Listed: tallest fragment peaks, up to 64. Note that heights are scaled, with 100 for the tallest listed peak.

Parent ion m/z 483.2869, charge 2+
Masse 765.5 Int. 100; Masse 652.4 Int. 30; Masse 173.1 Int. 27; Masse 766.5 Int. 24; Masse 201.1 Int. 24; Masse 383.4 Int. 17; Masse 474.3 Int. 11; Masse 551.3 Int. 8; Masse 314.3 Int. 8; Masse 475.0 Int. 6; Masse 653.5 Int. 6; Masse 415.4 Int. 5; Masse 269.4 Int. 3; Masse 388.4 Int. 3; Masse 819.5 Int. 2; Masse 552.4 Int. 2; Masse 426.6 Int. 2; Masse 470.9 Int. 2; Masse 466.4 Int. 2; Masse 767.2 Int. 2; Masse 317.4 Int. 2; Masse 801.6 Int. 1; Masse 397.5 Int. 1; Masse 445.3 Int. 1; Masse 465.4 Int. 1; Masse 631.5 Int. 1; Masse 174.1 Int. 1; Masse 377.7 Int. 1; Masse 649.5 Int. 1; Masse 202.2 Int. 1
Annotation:
m/z 388.4: y_4
m/z 551.3: y_5 +Y
m/z 652.4: y_6 +T
m/z 765.5: y_7 +I
m/z 383.4: y_7^2+
m/z 201.1: b_2 +SI
m/z 314.3: b_3 +I
m/z 415.4: b_4 +T
m/z 819.5: b_8
m/z 173.1: a_2
m/z 474.3: precursor-H2O^2+
m/z 552.4: y_5 iso1
m/z 653.5: y_6 iso1
m/z 766.5: y_7 iso1
Best candidate: SIITYAGIK
Match probability: 99%
PTMs: none
Error: -0.1 ppm
Matched intensity: 90%
Bonds covered: 5 of 8
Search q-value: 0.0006
Observed mass: 964.559 Da

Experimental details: Organisms in this study: Bathymodiolus thermophilus and Bathymodiolus azoricus. Experimental condition: material: gill tissue. Digestion of the proteins employed trypsin. The fragment scans are low resolution (about ±0.5 m/z).